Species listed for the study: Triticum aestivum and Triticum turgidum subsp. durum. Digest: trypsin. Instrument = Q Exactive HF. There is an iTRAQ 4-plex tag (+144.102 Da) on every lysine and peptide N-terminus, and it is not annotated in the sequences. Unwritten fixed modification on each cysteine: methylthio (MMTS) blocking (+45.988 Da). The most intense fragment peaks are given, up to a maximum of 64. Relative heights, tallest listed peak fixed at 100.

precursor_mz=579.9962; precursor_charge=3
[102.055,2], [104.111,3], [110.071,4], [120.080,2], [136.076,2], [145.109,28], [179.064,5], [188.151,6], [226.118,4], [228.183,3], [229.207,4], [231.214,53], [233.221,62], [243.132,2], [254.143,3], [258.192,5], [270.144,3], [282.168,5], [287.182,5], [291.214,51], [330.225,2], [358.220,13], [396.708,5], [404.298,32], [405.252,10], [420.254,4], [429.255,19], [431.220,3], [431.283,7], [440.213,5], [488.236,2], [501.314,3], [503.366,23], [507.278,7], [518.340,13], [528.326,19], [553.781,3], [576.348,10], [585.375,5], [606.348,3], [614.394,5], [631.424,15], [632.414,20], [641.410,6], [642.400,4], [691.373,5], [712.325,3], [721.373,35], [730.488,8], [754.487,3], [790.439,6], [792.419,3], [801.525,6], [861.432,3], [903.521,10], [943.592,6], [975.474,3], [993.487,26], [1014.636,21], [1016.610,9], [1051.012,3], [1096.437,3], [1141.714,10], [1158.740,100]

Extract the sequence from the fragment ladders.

Charge 3+ and m/z 579.9962 put the neutral mass of the precursor at 1736.967 Da.

y-ion series, C-terminus onward, starting at 19.018 (water plus a proton):
y1 291.214: +272.196 = K(+144.10)
y2 404.298: +113.084 = L/I
y3 503.366: +99.068 = V
y4 632.414: +129.048 = E
MH+ minus the last y ion: 1105.56 = a gap, not read here

With a proton (1.007) as the starting point, the b ladder from the N-terminus reads:
b1 282.168: +281.161 = H with the terminal +144.10
b3 507.278: +225.110 = a gap, perhaps P + Q
b4 606.348: +99.070 = V
b5 721.373: +115.025 = D
b6 792.419: +71.046 = A
b8 993.487: +201.068 = a gap, perhaps N + S

Across the two ladders, b 993.487 to the complement of y 632.414: 113.08 = L/I

Combined: H[gap 225.110]VDA[gap 201.068]LEVLK. These steps give only the mass of each gap. L stands for leucine or isoleucine, which have the same mass.

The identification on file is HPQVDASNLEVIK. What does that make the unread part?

The gap of 225.110 is PQ, calculated 225.111.
The gap of 201.068 is SN, calculated 201.075.
Whole peptide: calculated 1736.966 Da, measured 1736.967.

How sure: almost certain, 99%
Matched peaks: [(291.214, "y1"), (721.373, "b5"), (404.298, "y2"), (145.109, "intact tag"), (993.487, "b8"), (503.366, "y3"), (632.414, "y4"), (507.278, "b3"), (282.168, "b1"), (614.394, "y4-H2O"), (440.213, "internal PQVD"), (396.708, "b6 2+"), (110.071, "imm. H"), (431.220, "b7-H2O 2+"), (861.432, "b7-H2O"), (254.143, "b3 2+"), (553.781, "b9 2+"), (792.419, "b6"), (975.474, "b8-H2O"), (606.348, "b4"), (102.055, "imm. E"), (488.236, "b8-H2O 2+")]
Looks chimeric with: AAAAVLLNK/2 at m/z 579.88, with b2 287.182, b3 358.220, b4 429.255, y3 518.340, b5 528.326, y4 631.424, b6 641.410, y5 730.488, y6 801.525